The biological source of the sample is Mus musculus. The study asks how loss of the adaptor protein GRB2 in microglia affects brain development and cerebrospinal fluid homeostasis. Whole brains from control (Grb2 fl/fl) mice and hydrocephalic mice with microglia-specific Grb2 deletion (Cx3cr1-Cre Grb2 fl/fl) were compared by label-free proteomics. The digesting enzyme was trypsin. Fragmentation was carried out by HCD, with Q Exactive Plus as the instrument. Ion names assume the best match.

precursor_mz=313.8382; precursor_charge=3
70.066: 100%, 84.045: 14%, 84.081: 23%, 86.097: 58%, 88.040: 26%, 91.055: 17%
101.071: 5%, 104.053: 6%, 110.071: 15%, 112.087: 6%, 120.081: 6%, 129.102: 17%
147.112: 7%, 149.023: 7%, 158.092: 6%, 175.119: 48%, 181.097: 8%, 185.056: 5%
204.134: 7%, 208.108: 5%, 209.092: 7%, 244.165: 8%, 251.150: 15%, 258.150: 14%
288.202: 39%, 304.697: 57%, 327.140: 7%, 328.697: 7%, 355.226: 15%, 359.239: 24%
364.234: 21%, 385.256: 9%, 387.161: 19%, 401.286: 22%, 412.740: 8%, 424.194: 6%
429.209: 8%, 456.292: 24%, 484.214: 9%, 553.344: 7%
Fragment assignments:
175.119	y1 +R
288.202	y2 +L
359.239	y3 +A
456.292	y4 +P
553.344	y5 +P
355.226	y6++ +R
412.740	y7++ +D
387.161	b3 +DDR
484.214	b4 +P
158.092	y1-NH3
88.040	a1
70.066	immonium P
86.097	immonium L/I
112.087	immonium R-NH3
Peptide call: DDRPPALR (confidence 99%)
Modifications: none | Molecular formula: C39H66N14O13 | Theoretical neutral mass: 938.4934 Da | Mass error: -0.6 ppm | Intensity explained: 54% | Protein match: Dihydropyrimidinase-related protein 1 (Crmp1, Q6P1J1) | Location: 103-110 | Protein's organism: Mus musculus | Measured neutral mass: 938.493 Da | Residues whose order the peaks leave open: none